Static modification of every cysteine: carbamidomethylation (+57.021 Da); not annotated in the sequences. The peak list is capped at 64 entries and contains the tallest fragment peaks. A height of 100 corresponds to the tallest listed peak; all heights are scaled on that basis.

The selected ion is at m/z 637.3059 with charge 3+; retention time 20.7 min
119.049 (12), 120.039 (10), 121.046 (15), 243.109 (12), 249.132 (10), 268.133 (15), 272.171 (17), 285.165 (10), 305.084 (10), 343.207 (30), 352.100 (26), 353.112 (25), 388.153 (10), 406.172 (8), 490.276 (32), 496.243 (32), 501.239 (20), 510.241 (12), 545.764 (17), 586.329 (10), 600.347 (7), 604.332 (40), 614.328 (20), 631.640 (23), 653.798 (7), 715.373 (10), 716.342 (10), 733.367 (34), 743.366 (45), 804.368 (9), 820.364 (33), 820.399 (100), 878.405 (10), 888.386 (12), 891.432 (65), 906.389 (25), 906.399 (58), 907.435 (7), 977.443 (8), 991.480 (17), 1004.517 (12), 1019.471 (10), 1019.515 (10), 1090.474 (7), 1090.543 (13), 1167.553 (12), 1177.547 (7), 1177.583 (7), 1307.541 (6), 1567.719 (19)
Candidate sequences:
  QRDTLEM[Dioxidation]IASENFAPR: 90%
Formula: C79H128N24O29S
Error: -2.1 ppm
Bond coverage: 12 of 15
Measured neutral mass: 1908.896 Da
Ions assigned:
y2 +PR 272.171
y3 +A 343.207
y4 +F 490.276
y5 +N 604.332
y6 +E 733.367
y7 +S 820.399
y8 +A 891.432
y9 +I 1004.517
y10 +M[Dioxidation] 1167.553
b2 +QR 285.165
b4 +DT 501.239
b5 +L 614.328
b6 +E 743.366
b7 +M[Dioxidation] 906.399
b8 +I 1019.471
b8(2+) 510.241
b9 +A 1090.543
b9(2+) 545.764
b10 +S 1177.547
b11(2+) +E 653.798
b13 +NF 1567.719
y6-H2O 715.373
y6-NH3 716.342
y14-H2O(2+) 804.368
b2-NH3 268.133
b7-H2O 888.386
a5 586.329
a7 878.405
a8 991.480
prec-NH3(3+) 631.640

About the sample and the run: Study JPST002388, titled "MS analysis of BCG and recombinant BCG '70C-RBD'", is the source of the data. The study checks expression of a recombinant fusion protein (MPB70 C-terminal region with the SARS-CoV-2 spike receptor-binding domain) in Mycobacterium bovis BCG. Culture filtrate and cell lysate of parental BCG and recombinant BCG 70C-RBD were separated by SDS-PAGE, and bands near 40 and 60 kDa were analysed by LC-MS/MS. Experimental condition: organism: Mycobacterium bovis BCG; medium: Sauton medium; extract: SDS-PAGE gel band, in-gel trypsin digest. Digestion of the proteins employed trypsin. The spectra were recorded on TripleTOF 5600.